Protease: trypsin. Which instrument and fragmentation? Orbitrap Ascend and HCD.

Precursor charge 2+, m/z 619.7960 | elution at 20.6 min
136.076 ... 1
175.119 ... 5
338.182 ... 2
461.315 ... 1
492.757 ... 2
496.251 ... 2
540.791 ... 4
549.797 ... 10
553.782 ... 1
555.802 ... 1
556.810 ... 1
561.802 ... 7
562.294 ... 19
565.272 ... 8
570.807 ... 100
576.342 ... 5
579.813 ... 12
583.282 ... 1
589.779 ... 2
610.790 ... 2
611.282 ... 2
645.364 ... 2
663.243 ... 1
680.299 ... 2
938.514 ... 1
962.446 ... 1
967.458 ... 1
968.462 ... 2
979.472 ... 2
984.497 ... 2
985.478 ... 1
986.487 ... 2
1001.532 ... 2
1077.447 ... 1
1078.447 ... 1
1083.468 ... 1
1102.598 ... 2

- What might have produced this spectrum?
  (tmtpro)-RDS(ph)ASYR - probable

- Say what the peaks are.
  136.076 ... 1 [Imm-Y]
175.119 ... 5 [y1]
338.182 ... 2 [y2]
461.315 ... 1 [b1]
492.757 ... 2 [?]
496.251 ... 2 [y4]
540.791 ... 4 [?]
549.797 ... 10 [?]
553.782 ... 1 [?]
555.802 ... 1 [?]
556.810 ... 1 [?]
561.802 ... 7 [?]
562.294 ... 19 [?]
565.272 ... 8 [y5-98]
570.807 ... 100 [precursor-98^2]
576.342 ... 5 [b2]
579.813 ... 12 [?]
583.282 ... 1 [?]
589.779 ... 2 [?]
610.790 ... 2 [precursor-18^2]
611.282 ... 2 [precursor-17^2]
645.364 ... 2 [b3-98]
663.243 ... 1 [y5]
680.299 ... 2 [y6-98]
938.514 ... 1 [?]
962.446 ... 1 [?]
967.458 ... 1 [?]
968.462 ... 2 [?]
979.472 ... 2 [?]
984.497 ... 2 [?]
985.478 ... 1 [?]
986.487 ... 2 [?]
1001.532 ... 2 [?]
1077.447 ... 1 [?]
1078.447 ... 1 [?]
1083.468 ... 1 [?]
1102.598 ... 2 [?]

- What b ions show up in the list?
  b1 and b2.

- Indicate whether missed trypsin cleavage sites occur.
  After R1; 1 in total.

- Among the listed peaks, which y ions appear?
  y1, y2, y4 and y5.

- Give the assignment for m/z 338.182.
  m/z 338.182 is y2: the last 2 residues (YR), charge 1+.